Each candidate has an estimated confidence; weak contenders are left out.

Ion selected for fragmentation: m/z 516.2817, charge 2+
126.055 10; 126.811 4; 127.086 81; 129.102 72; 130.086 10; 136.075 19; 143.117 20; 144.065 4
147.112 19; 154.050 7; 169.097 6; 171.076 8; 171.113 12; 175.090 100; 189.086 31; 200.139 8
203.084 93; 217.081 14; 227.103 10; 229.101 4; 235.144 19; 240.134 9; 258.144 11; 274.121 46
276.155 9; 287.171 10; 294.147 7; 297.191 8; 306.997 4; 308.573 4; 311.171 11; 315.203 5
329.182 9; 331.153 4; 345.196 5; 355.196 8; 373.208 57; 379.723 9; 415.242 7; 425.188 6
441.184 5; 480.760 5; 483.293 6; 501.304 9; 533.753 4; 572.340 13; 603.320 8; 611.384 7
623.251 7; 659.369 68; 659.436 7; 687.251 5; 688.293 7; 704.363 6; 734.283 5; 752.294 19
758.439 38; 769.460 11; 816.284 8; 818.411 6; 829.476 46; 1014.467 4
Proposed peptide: AMAVSAKPEK - 99%
Calculated mass: 1030.5481 Da; Cleavages seen: 9 of 9; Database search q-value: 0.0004; From protein: NPH3 domain-containing protein (AXG93_1513s1120, A0A176WCD9); Residues: 52-61; Organism: Marchantia polymorpha
Interpreted peaks: 129.102 [y(1)-H2O], 130.086 [y(1)-NH3], 143.117 [internal AV-CO], 147.112 [y(1)], 171.113 [internal AV], 175.090 [a(2)], 200.139 [internal AK], 203.084 [b(2)], 227.103 [internal PE], 258.144 [y(2)-H2O], 274.121 [b(3)], 276.155 [y(2)], 287.171 [internal SAK], 297.191 [internal AKP], 329.182 [internal AVSA], 355.196 [y(3)-H2O], 373.208 [y(3)], 379.723 [y(7)++], 415.242 [y(8)++], 480.760 [y(9)++], 483.293 [y(4)-H2O], 501.304 [y(4)], 572.340 [y(5)], 659.369 [y(6)], 758.439 [y(7)], 829.476 [y(8)]

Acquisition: Sample: Marchantia polymorpha. Proteins were cut into peptides with trypsin. Instrument used: Orbitrap Exploris 480. Fragmentation used: HCD.